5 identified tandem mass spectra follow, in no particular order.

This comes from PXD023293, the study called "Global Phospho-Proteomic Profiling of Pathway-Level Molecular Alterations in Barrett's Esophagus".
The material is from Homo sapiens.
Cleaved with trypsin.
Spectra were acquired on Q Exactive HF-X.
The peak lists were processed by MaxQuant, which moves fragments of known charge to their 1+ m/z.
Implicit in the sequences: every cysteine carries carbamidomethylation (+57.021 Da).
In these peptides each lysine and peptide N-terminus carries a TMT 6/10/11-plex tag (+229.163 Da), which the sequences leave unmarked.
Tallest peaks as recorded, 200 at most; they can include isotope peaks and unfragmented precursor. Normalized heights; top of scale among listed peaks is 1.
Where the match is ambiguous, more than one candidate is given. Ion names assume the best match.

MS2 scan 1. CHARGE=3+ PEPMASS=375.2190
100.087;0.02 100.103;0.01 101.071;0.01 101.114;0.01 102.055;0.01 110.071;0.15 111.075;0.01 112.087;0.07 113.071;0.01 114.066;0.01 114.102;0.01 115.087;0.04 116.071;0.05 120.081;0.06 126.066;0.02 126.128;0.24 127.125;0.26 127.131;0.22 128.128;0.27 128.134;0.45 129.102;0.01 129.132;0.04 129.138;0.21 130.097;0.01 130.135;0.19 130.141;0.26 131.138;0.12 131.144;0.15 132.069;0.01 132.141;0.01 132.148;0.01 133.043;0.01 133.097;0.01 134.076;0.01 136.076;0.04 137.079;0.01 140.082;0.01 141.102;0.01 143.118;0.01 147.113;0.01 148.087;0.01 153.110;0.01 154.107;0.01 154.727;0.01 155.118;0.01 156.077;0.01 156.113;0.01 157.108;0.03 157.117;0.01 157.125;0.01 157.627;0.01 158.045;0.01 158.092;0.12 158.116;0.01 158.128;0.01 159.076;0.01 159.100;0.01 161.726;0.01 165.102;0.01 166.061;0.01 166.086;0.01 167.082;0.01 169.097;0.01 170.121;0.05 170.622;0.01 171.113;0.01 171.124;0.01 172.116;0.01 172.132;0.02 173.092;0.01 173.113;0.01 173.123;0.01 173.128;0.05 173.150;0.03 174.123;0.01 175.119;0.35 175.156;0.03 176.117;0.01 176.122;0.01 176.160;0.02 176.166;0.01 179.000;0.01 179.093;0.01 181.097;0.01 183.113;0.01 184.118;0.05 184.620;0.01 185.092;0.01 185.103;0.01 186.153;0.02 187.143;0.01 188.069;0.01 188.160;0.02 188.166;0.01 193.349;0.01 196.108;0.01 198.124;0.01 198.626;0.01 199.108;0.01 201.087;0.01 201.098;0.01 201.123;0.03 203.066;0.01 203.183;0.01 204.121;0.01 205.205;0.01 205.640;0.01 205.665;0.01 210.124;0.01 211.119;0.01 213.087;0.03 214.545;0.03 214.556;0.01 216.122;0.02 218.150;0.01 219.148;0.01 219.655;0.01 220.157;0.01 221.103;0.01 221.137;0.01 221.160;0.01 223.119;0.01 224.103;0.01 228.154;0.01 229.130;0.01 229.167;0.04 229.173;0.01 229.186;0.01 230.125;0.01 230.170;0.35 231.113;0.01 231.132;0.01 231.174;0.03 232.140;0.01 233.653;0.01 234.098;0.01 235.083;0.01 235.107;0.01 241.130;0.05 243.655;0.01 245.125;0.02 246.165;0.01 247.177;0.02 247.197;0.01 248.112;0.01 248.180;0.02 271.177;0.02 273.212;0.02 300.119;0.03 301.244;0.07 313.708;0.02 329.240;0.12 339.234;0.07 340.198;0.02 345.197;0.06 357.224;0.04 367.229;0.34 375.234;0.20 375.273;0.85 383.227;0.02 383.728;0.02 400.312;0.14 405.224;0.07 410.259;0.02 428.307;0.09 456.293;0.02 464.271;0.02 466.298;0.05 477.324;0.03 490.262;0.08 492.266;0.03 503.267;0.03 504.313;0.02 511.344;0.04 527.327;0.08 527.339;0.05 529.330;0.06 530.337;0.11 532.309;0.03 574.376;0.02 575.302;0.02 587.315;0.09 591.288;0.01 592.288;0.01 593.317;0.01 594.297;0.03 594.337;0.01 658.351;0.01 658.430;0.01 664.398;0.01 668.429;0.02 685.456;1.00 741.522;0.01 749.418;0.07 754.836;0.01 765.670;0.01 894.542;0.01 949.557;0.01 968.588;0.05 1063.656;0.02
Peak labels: 175.12 -> y1 +R, 490.26 -> y4 +DSI, 587.32 -> y5 +P, 658.35 -> y6 +A, 367.23 -> b1 +H, 184.12 -> b1++, 466.30 -> b2 +V, 233.65 -> b2++, 749.42 -> b5 +APD, 157.11 -> y1-H2O, 158.09 -> y1-NH3, 271.18 -> y2-NH3, 357.22 -> y3-H2O, 339.23 -> a1, 300.12 -> PDS internal, 110.07 -> Imm-H, 112.09 -> Imm-R-NH3, 230.17 -> intact tag, 126.13 -> reporter, 127.13 -> reporter, 127.13 -> reporter, 128.13 -> reporter, 128.13 -> reporter, 129.13 -> reporter, 129.14 -> reporter, 130.14 -> reporter, 130.14 -> reporter, 131.14 -> reporter, 131.14 -> reporter, 111.08 -> Imm-H M+1, 132.14 -> reporter M+1, 132.15 -> reporter M+1, 176.12 -> y1 M+1, 184.62 -> b1++ M+1, 231.17 -> intact tag M+1
Top candidate: HVAPDSIR (very strong)

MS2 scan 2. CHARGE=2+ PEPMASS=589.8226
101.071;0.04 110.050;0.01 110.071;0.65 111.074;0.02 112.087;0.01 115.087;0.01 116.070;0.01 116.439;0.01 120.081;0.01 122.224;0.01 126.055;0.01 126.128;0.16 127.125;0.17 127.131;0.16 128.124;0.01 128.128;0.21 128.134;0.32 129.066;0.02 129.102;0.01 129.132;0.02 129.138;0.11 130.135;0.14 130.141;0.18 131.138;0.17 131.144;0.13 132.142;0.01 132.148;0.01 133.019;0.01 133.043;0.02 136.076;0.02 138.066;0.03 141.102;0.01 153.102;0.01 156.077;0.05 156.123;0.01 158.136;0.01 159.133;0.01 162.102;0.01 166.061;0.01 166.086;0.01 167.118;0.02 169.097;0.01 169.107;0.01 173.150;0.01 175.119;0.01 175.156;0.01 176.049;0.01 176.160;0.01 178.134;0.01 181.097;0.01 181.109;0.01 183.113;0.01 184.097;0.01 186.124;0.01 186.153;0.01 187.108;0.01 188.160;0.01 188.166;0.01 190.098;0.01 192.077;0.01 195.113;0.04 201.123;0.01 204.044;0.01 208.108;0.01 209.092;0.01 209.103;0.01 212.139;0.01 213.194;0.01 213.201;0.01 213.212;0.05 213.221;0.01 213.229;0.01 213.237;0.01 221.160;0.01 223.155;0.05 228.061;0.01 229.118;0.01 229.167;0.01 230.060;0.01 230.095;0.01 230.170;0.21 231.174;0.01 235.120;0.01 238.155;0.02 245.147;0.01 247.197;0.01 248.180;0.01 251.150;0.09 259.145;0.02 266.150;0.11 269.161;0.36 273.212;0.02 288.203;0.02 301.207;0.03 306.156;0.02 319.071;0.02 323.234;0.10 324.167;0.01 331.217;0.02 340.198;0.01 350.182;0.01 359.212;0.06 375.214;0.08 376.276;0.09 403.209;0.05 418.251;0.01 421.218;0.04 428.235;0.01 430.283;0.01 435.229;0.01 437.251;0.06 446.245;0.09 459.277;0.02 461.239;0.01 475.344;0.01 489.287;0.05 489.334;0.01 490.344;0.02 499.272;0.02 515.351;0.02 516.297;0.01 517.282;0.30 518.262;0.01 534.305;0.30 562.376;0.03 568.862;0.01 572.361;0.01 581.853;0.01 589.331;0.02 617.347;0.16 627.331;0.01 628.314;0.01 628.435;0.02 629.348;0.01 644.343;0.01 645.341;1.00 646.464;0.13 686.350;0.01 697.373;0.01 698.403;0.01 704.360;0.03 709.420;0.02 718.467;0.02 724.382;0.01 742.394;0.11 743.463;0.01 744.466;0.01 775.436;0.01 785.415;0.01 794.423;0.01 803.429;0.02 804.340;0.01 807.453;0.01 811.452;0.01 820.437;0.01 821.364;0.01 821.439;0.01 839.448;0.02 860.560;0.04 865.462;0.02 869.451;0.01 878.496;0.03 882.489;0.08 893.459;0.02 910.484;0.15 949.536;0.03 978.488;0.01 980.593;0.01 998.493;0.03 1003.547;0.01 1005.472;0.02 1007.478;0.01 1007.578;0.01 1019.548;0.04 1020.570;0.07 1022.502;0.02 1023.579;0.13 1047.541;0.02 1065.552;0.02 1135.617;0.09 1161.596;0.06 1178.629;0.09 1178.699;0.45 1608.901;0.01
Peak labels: 269.16 -> y2 +HL, 340.20 -> y3 +A, 437.25 -> y4 +P, 534.31 -> y5 +P, 820.44 -> y8 +SAQ, 359.21 -> b1 +E, 446.25 -> b2 +S, 517.28 -> b3 +A, 645.34 -> b4 +Q, 742.39 -> b5 +P, 839.45 -> b6 +P, 910.48 -> b7 +A, 1047.54 -> b8 +H, 251.15 -> y2-H2O, 428.24 -> b2-H2O, 499.27 -> b3-H2O, 627.33 -> b4-H2O, 628.31 -> b4-NH3, 724.38 -> b5-H2O, 821.44 -> b6-H2O, 893.46 -> b7-NH3, 331.22 -> a1, 418.25 -> a2, 489.29 -> a3, 617.35 -> a4, 811.45 -> a6, 882.49 -> a7, 1019.55 -> a8, 141.10 -> PA-CO internal, 167.12 -> PP-CO internal, 169.10 -> PA internal, 181.11 -> AH-CO internal, 195.11 -> PP internal, 209.10 -> AH internal, 266.15 -> PPA internal, 306.16 -> PAH internal, 403.21 -> PPAH internal, 101.07 -> Imm-Q, 110.07 -> Imm-H, 230.17 -> intact tag, 126.13 -> reporter, 127.13 -> reporter, 127.13 -> reporter, 128.12 -> reporter, 128.13 -> reporter, 128.13 -> reporter, 129.13 -> reporter, 129.14 -> reporter, 130.14 -> reporter, 130.14 -> reporter, 131.14 -> reporter, 131.14 -> reporter, 111.07 -> Imm-H M+1, 132.14 -> reporter M+1, 132.15 -> reporter M+1, 231.17 -> intact tag M+1
Top candidate: ESAQPPAHL (very strong)

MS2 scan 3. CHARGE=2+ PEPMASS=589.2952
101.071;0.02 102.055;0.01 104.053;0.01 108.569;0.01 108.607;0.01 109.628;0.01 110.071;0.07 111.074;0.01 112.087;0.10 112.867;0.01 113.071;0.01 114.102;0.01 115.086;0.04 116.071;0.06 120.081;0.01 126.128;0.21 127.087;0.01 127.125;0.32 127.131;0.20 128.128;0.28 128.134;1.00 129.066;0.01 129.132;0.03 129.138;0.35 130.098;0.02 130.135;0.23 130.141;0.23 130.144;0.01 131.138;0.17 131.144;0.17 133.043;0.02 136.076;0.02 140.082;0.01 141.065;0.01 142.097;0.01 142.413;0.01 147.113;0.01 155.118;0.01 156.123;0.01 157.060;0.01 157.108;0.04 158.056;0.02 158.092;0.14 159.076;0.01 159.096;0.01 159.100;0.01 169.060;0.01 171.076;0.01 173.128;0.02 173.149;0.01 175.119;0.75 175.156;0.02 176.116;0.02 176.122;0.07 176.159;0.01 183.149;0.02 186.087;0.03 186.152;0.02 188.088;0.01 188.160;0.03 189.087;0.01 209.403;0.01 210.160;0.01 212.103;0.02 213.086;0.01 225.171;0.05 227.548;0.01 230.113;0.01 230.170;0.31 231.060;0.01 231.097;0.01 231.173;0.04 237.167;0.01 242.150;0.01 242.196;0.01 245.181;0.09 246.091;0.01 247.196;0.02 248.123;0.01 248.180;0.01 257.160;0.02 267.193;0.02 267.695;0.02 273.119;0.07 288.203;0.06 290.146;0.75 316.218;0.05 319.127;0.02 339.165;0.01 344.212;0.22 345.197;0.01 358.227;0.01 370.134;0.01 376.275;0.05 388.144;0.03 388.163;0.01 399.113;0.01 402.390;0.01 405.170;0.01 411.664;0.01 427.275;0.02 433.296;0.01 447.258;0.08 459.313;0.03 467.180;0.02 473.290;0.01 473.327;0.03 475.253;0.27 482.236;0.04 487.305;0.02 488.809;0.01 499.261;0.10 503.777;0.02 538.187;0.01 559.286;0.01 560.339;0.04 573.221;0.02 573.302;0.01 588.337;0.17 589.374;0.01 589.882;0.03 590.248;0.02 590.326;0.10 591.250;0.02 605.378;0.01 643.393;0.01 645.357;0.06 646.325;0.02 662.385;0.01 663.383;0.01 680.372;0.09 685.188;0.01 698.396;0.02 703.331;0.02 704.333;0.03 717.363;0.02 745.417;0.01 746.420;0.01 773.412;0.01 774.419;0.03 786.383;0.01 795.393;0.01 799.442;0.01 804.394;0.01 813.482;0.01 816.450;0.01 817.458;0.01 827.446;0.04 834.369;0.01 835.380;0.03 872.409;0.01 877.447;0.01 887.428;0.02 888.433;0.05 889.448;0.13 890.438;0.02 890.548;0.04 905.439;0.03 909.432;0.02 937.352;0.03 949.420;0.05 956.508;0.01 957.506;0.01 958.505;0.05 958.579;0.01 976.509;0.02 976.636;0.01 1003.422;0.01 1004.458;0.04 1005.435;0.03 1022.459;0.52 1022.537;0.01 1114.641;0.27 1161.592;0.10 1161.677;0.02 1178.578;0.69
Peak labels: 175.12 -> y1 +R, 290.15 -> y2 +D, 405.17 -> y3 +D, 703.33 -> y6 +IGQ, 834.37 -> y7 +M, 344.21 -> b1 +N, 475.25 -> b2 +M, 645.36 -> b4 +IG, 773.41 -> b5 +Q, 888.43 -> b6 +D, 157.11 -> y1-H2O, 158.09 -> y1-NH3, 273.12 -> y2-NH3, 388.14 -> y3-NH3, 573.22 -> y5-NH3, 316.22 -> a1, 447.26 -> a2, 560.34 -> a3, 745.42 -> a5, 101.07 -> Imm-Q, 104.05 -> Imm-M, 112.09 -> Imm-R-NH3, 230.17 -> intact tag, 126.13 -> reporter, 127.13 -> reporter, 127.13 -> reporter, 128.13 -> reporter, 128.13 -> reporter, 129.13 -> reporter, 129.14 -> reporter, 130.14 -> reporter, 130.14 -> reporter, 130.14 -> reporter, 131.14 -> reporter, 131.14 -> reporter, 159.10 -> y1-NH3 M+1, 176.12 -> y1 M+1, 231.17 -> intact tag M+1
Top candidate: NMIGQDDR (very strong)

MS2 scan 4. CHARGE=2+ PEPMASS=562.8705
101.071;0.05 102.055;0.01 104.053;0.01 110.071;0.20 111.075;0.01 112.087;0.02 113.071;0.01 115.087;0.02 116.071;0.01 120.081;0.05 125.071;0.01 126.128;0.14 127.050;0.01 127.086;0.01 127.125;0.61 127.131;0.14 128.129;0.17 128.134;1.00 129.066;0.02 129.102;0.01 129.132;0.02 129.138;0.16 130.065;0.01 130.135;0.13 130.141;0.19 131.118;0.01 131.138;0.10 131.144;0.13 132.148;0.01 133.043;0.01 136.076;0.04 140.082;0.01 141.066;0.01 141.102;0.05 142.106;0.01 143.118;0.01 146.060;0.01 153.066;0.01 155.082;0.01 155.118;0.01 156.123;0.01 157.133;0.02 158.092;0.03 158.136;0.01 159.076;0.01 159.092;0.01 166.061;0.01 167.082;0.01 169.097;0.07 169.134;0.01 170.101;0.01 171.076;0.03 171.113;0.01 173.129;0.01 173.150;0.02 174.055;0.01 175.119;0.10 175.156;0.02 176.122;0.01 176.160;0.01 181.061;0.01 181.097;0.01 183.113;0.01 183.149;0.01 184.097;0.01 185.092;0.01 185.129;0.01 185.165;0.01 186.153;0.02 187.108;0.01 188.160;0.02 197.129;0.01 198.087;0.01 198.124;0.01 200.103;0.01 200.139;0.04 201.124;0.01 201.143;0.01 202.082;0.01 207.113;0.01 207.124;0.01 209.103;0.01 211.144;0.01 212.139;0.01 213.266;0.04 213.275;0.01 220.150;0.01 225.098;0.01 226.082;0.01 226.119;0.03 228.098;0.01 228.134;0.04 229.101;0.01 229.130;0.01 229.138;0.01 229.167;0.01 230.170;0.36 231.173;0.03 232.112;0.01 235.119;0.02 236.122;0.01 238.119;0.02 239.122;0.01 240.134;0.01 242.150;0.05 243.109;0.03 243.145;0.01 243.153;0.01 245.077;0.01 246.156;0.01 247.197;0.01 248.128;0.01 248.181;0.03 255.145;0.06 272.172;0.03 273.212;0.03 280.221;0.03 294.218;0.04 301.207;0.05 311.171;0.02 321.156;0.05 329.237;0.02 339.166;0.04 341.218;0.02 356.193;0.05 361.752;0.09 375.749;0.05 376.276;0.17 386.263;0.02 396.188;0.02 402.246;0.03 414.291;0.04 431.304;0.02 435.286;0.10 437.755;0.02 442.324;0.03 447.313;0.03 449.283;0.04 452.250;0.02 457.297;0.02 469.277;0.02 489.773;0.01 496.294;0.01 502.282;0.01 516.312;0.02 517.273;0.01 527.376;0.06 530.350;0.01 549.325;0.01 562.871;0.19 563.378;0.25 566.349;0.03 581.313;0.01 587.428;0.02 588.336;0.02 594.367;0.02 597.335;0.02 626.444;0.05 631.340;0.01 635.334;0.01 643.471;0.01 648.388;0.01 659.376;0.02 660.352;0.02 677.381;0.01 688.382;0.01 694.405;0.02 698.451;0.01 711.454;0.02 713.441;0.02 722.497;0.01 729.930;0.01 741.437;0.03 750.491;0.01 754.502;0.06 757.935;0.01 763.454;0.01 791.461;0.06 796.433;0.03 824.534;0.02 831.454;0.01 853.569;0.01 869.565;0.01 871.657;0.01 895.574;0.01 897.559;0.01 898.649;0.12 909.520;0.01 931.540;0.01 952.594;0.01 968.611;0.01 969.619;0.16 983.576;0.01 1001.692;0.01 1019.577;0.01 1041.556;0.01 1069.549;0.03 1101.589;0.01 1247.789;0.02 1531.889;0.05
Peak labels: 175.12 -> y1 +R, 272.17 -> y2 +P, 711.45 -> y6, 824.53 -> y7 +I, 301.21 -> b1 +A, 414.29 -> b2 +I, 527.38 -> b3 +L, 626.44 -> b4 +V, 754.50 -> b5 +Q, 853.57 -> b6 +V, 158.09 -> y1-NH3, 255.15 -> y2-NH3, 273.21 -> a1, 562.87 -> prec++, 101.07 -> Imm-Q, 112.09 -> Imm-R-NH3, 230.17 -> intact tag, 126.13 -> reporter, 127.13 -> reporter, 127.13 -> reporter, 128.13 -> reporter, 128.13 -> reporter, 129.13 -> reporter, 129.14 -> reporter, 130.14 -> reporter, 130.14 -> reporter, 131.14 -> reporter, 131.14 -> reporter, 132.15 -> reporter M+1, 176.12 -> y1 M+1, 231.17 -> intact tag M+1, 563.38 -> prec++ M+1
Top candidate: AILVQVPR (strong)

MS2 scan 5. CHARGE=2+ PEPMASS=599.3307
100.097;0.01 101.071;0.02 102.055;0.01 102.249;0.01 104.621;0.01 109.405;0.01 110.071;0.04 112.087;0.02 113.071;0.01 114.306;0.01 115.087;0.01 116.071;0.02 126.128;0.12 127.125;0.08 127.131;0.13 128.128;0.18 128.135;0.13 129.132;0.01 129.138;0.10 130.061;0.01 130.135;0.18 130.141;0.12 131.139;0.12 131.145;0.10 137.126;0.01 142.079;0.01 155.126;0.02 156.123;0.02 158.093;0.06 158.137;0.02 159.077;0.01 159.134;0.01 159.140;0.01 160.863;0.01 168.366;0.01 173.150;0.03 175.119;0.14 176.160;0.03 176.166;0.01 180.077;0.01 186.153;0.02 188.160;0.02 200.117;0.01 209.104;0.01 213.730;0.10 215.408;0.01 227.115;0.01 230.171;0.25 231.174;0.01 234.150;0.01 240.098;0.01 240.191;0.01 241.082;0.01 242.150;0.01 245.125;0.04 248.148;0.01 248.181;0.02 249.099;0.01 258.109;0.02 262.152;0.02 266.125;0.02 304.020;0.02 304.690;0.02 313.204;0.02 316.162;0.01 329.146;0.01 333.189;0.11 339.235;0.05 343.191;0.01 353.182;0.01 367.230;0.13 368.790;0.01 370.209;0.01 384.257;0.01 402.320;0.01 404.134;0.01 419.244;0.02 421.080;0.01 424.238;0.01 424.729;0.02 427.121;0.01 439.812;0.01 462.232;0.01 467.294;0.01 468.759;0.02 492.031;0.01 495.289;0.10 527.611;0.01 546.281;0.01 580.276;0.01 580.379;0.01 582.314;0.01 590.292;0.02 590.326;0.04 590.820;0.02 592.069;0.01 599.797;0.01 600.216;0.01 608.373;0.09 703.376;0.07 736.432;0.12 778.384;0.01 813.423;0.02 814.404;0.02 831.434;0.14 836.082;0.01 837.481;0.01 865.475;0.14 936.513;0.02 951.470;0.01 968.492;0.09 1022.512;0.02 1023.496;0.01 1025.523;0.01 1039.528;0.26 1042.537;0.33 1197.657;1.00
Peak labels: 175.12 -> y1 +R, 262.15 -> y2 +S, 333.19 -> y3 +A, 462.23 -> y4 +E, 590.29 -> y5 +Q, 703.38 -> y6 +L, 831.43 -> y7 +Q, 367.23 -> b1 +H, 495.29 -> b2 +Q, 608.37 -> b3 +L, 736.43 -> b4 +Q, 865.48 -> b5 +E, 936.51 -> b6 +A, 468.76 -> b6++, 158.09 -> y1-NH3, 245.13 -> y2-NH3, 316.16 -> y3-NH3, 813.42 -> y7-H2O, 814.40 -> y7-NH3, 424.24 -> b5-H2O++, 424.73 -> b5-NH3++, 339.24 -> a1, 467.29 -> a2, 580.38 -> a3, 837.48 -> a5, 590.33 -> prec-H2O++, 590.82 -> prec-NH3++, 1197.66 -> prec, 329.15 -> QEA internal, 370.21 -> QLQ internal, 101.07 -> Imm-Q, 102.06 -> Imm-E, 110.07 -> Imm-H, 112.09 -> Imm-R-NH3, 230.17 -> intact tag, 126.13 -> reporter, 127.13 -> reporter, 127.13 -> reporter, 128.13 -> reporter, 128.14 -> reporter, 129.13 -> reporter, 129.14 -> reporter, 130.14 -> reporter, 130.14 -> reporter, 131.14 -> reporter, 131.15 -> reporter, 231.17 -> intact tag M+1
Top candidate: HQLQEASR (very strong)